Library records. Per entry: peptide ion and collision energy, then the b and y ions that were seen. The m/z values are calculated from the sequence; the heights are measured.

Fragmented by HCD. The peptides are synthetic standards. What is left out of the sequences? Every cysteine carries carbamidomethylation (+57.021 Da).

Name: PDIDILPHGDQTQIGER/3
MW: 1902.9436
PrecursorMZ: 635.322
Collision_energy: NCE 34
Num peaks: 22
175.1190 96 y1
181.0951 14 y3++
213.0870 100 b2
304.1616 9 y2
326.1711 17 b3
361.1830 14 y3
441.1980 30 b4
451.2425 7 b8++
537.2667 8 b10++
570.7733 51 y10++
602.3256 11 y5
619.2996 79 y11++
667.3661 17 b6
675.8417 22 y12++
703.3734 17 y6
732.3837 11 y13++
831.4319 21 y7
846.4392 16 y15++
946.4589 14 y8
1003.4803 40 y9
1140.5392 12 y10
1237.5920 53 y11

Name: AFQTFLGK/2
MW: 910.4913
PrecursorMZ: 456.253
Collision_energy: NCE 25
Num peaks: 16
147.1128 3 y1
204.1343 20 y2
219.1128 41 b2
232.6470 1 y4++
317.2183 11 y3
347.1714 6 b3
347.2001 10 y6++
420.7343 20 y7++
448.2191 2 b4
464.2867 12 y4
565.3344 53 y5
595.2875 1 b5
693.3930 100 y6
708.3715 1 b6
765.3930 1 b7
840.4614 5 y7

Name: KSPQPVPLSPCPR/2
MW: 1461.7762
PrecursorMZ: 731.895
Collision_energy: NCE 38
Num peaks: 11
175.1190 25 y1
216.1343 9 b2
272.1717 3 y2
413.7156 9 y7++
529.2551 10 y4
616.2872 10 y5
729.3712 7 y6
826.4240 69 y7
925.4924 8 y8
1022.5452 100 y9
1150.6038 3 y10

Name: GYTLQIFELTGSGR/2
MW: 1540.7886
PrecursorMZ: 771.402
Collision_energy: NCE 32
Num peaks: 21
175.1190 3 y1
221.0921 18 b2
232.1404 4 y2
319.1725 3 y3
322.1397 35 b3
360.1878 1 y7++
376.1939 15 y4
435.2238 7 b4
477.2416 22 y5
554.2933 1 y10++
563.2824 4 b5
590.3256 21 y6
676.3665 3 b6
719.3682 26 y7
823.4349 1 b7
866.4366 100 y8
952.4775 1 b8
979.5208 70 y9
1107.5793 52 y10
1220.6633 12 y11
1321.7111 6 y12

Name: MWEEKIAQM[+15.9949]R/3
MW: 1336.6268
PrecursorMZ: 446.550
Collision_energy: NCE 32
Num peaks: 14
175.1190 52 y1
261.1287 4 y4++
318.1271 15 b2
322.1544 6 y2
381.7182 20 y6++
446.2395 67 y7++
450.2129 21 y3
510.7608 26 y8++
521.2501 100 y4
603.8004 43 y9++
634.3341 63 y5
762.4291 18 y6
891.4717 14 y7
1020.5143 4 y8

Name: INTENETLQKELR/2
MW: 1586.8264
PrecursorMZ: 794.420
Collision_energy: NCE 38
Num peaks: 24
175.1190 100 y1
228.1343 63 b2
288.2030 82 y2
329.1819 21 b3
393.7452 1 y6++
417.2456 36 y3
444.2691 4 y7++
458.2245 3 b4
508.7904 3 y8++
545.3406 44 y4
565.8118 11 y9++
630.3331 7 y10++
673.3992 54 y5
680.8570 14 y11++
701.3101 1 b6
737.8784 7 y12++
786.4832 52 y6
887.5309 90 y7
1016.5735 48 y8
1130.6165 89 y9
1259.6591 41 y10
1300.6379 3 b11
1360.7067 43 y11
1474.7496 10 y12

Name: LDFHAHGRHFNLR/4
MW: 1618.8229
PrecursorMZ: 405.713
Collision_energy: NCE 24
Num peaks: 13
175.1190 1 y1
229.1183 4 b2
288.2030 1 y2
346.1898 2 y8+++
369.8688 2 y9+++
415.5551 22 y10+++
450.2516 7 y7++
464.5779 38 y11+++
502.9202 100 y12+++
518.7810 10 y8++
554.2996 26 y9++
622.8290 9 y10++
686.3733 1 y5

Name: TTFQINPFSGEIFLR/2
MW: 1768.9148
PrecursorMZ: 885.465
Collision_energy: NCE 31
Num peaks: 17
175.1190 13 y1
203.1026 13 b2
288.2030 6 y2
350.1711 7 b3
435.2714 9 y3
478.2296 29 b4
533.2900 4 y9++
548.3555 7 y4
591.3137 11 b5
677.3981 3 y5
734.4196 11 y6
821.4516 20 y7
968.5200 8 y8
1065.5728 100 y9
1179.6157 71 y10
1292.6997 26 y11
1420.7583 6 y12

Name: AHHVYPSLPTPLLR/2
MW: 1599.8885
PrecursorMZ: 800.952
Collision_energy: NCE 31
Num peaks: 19
175.1190 8 y1
209.1033 23 b2
288.2030 1 y2
346.1622 48 b3
445.2306 39 b4
498.3398 3 y4
578.8398 3 y10++
608.2939 25 b5
696.4403 13 y6
696.9036 42 y12++
705.3467 1 b6
765.4330 7 y13++
809.5244 2 y7
896.5564 5 y8
905.4628 2 b8
993.6091 100 y9
1156.6725 91 y10
1255.7408 39 y11
1392.7998 12 y12

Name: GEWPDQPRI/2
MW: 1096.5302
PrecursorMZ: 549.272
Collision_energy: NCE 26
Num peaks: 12
132.1019 1 y1
187.0713 6 b2
363.2007 21 y6++
373.1506 10 b3
385.2558 8 y3
456.2403 41 y7++
470.2034 1 b4
513.3143 7 y4
628.3413 6 y5
713.2889 1 b6
725.3940 100 y6
911.4734 11 y7